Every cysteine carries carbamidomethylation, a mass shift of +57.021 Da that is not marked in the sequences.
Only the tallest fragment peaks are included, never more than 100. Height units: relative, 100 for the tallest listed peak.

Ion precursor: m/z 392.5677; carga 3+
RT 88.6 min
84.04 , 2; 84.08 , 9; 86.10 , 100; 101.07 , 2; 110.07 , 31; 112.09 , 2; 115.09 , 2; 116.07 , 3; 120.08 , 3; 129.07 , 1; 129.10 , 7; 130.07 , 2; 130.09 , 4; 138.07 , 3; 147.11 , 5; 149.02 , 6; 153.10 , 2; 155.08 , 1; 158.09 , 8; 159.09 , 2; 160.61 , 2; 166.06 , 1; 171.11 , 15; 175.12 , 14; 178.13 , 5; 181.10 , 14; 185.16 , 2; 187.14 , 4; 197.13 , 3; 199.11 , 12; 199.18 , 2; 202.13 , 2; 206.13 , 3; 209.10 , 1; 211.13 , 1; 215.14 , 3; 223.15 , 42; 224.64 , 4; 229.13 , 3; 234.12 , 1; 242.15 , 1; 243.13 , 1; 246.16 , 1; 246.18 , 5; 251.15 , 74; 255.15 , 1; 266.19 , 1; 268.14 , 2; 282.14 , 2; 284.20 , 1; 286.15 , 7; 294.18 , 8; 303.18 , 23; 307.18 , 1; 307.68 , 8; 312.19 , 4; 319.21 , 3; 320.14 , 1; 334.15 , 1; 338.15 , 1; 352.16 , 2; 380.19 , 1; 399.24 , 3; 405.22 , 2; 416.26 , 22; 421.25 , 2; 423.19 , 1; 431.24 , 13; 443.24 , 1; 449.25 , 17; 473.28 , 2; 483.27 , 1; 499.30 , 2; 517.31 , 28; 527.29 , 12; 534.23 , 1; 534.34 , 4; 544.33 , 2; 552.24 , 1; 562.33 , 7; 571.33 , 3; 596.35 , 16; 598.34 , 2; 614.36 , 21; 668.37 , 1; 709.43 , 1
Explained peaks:
mz,ion
86.10,imm L/I
251.15,b(2)
223.15,a(2)
110.07,imm H
517.31,y(5)
303.18,y(3)
416.26,y(4)
614.36,y(6)
449.25,b(4)
596.35,y(6)-H2O
171.11,LG internal
181.10,PT-H2O internal
175.12,y(1)
431.24,b(4)-H2O
199.11,PT internal
158.09,y(1)-NH3
307.68,y(6)^2
294.18,LPT-H2O internal
562.33,b(5)
286.15,y(3)-NH3
312.19,LPT internal
187.14,TL-CO internal
534.34,a(5)
197.13,TL-H2O internal
399.24,y(4)-NH3
229.13,y(2)-NH3
215.14,TL internal
544.33,b(5)-H2O
112.09,imm R-NH3
101.07,GA-CO internal
499.30,y(5)-H2O
421.25,a(4)
709.43,y(7)-H2O
246.16,y(2)
129.07,GA internal
242.15,LGA internal
First choice: HLPTLPTLGAR
Reliability: 99%
Mods: none
Chemical formula: C53H90N16O14
Calculated monoisotopic mass: 1174.6822 Da
Precursor error: -0.8 ppm
Backbone bonds with an ion: 8 of 10
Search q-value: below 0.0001
Order taken from the database: H1-L2, P3-T4

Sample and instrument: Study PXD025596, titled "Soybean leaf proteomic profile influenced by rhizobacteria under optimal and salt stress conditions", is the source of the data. The sample comes from Glycine max. Recorded for this sample: material: leaf; setting: growth chamber, vermiculite; time: 28 days after planting. Digestion was done with trypsin. The instrument in this experiment was Q Exactive HF.